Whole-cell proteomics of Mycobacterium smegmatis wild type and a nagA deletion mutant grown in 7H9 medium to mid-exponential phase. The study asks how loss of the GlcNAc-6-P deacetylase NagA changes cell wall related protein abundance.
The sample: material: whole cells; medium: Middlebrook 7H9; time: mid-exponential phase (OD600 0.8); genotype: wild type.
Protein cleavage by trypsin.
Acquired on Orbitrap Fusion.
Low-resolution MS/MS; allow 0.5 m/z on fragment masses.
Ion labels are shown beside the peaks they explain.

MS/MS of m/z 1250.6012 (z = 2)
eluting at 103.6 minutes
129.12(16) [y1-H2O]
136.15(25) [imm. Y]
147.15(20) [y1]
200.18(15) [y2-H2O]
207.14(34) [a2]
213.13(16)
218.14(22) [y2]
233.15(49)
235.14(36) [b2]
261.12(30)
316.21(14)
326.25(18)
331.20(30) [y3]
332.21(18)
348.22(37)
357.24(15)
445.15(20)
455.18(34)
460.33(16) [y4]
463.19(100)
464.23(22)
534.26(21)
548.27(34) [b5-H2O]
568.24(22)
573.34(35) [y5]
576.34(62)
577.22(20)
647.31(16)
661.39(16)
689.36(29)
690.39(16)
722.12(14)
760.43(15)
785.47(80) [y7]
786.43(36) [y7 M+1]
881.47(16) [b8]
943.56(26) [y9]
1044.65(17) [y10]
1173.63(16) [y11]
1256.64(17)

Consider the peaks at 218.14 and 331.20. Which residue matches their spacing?
The interval measures 113.06 and matches leucine or isoleucine (L/I), residue mass 113.08.

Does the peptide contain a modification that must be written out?
Yes. Reportable: oxidation on M11.

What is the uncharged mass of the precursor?
By the relation M = (m/z − 1.00728) × 2, M is 2499.188 Da.

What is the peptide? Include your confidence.
AYAPYSDLIWM(+15.99)ETGTPDLELAK [almost certain]

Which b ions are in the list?
b2 and b8.

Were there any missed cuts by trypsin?
No missed sites.

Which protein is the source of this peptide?
Isocitrate lyase (icl, I7G4E1), residues 274 to 295.